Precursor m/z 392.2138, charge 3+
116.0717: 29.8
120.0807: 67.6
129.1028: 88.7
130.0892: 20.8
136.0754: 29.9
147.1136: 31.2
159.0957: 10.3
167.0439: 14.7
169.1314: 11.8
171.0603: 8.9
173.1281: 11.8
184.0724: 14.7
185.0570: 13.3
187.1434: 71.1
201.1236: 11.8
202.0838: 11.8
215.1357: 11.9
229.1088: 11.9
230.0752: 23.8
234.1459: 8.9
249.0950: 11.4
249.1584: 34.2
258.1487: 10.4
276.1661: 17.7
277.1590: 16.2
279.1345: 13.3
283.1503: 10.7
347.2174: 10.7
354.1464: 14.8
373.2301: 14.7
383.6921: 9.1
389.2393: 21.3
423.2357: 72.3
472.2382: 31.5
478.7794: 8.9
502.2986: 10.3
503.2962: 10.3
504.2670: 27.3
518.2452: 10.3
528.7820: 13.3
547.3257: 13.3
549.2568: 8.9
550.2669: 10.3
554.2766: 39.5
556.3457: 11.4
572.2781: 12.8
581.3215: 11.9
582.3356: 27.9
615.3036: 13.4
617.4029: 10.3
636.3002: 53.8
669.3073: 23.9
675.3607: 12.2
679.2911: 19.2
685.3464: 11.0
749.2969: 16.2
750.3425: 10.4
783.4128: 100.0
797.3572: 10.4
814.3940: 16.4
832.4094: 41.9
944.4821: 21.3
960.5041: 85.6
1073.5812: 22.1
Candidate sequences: {"TIKAEQDLEK": "99%"}
Molecular formula: C50H87N13O19 | Error: -3.9 ppm | Bond coverage: 6 of 9 | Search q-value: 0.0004 | Observed mass: 1173.620 Da | Order taken from the database: A4-Q6, L8-E9
Fragment assignments: 129.1028 -> y1-H2O, 960.5041 -> y8, 187.1434 -> a2, 832.4094 -> y7, 472.2382 -> y8-NH3++, 147.1136 -> y1, 504.2670 -> y4, 1073.5812 -> y9, 389.2393 -> y3, 814.3940 -> y7-H2O, 615.3036 -> y5-NH3, 528.7820 -> y9-NH3++, 215.1357 -> b2, 258.1487 -> y2-H2O

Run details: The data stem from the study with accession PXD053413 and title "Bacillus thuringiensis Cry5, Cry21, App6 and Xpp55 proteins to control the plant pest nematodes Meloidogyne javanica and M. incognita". Organism of origin: Bacillus thuringiensis. The protease here was trypsin. Measured on TripleTOF 6600.